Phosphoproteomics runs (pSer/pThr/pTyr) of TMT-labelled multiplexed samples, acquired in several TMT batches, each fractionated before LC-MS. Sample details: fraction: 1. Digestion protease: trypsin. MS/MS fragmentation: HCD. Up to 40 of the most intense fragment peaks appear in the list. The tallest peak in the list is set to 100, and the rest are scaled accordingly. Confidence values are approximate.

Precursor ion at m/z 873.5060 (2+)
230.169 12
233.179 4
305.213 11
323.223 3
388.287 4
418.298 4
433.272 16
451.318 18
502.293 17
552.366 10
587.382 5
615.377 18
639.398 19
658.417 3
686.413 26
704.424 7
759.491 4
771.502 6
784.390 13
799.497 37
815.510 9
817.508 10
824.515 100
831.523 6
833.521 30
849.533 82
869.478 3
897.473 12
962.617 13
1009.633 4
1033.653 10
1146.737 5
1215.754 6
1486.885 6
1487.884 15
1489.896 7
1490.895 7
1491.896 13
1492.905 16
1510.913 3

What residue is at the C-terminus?
K = lysine.

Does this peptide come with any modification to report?
Yes. What should be reported: a TMTpro tag on the N-terminus, phosphorylation on S2 and a TMTpro tag on K10.

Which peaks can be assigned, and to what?
whole tag (305.213); b1 (433.272); y1 (451.318); b2-H3PO4 (502.293); y2 (552.366); b3-H3PO4 (615.377); y3 (639.398); b4-H3PO4 (686.413); b4 (784.390); b5-H3PO4 (799.497); parent-H3PO4²⁺ (824.515); y5-H2O (831.523); y5 (849.533); a5 (869.478); b5 (897.473); y6 (962.617); b7-H3PO4 (1009.633); y7 (1033.653); y8 (1146.737); y9-H3PO4 (1215.754)

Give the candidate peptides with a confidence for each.
(tmtpro)-QS(ph)LALPLSTK(tmtpro)
How sure: confident, 99%

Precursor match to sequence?
m/z (calc) = 873.5065; error = -0.6 ppm.

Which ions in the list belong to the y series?
y1, y2, y3, y5, y6, y7 and y8.